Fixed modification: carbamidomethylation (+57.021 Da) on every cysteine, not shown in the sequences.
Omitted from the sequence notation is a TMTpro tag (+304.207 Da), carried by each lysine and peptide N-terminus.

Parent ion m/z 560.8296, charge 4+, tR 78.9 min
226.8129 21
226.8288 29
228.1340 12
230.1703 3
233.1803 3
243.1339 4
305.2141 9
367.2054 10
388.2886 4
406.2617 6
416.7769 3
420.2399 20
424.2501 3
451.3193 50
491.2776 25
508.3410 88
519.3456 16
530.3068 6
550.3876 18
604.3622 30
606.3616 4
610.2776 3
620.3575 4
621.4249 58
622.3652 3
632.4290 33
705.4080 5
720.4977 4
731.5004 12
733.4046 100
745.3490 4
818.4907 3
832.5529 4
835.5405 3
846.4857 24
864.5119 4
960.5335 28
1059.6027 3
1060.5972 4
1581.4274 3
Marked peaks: 451.3193 is y1 +K, 550.3876 is y2 +V, 621.4249 is y3 +A, 864.5119 is y5 +EN, 406.2617 is b1 +T, 519.3456 is b2 +L, 632.4290 is b3 +L, 731.5004 is b4 +V, 832.5529 is b5 +T, 424.2501 is y5-NH3++, 305.2141 is whole tag
Peptide: TLLVTTGSEAVENAVK
Estimated confidence: very strong
Alternatives: -
PTMs: only the fixed ones | Precursor mass error: -1.2 ppm | Intensity explained: 32%

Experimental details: Proteolysis: trypsin. Mass spectrometer: Orbitrap Fusion Lumos.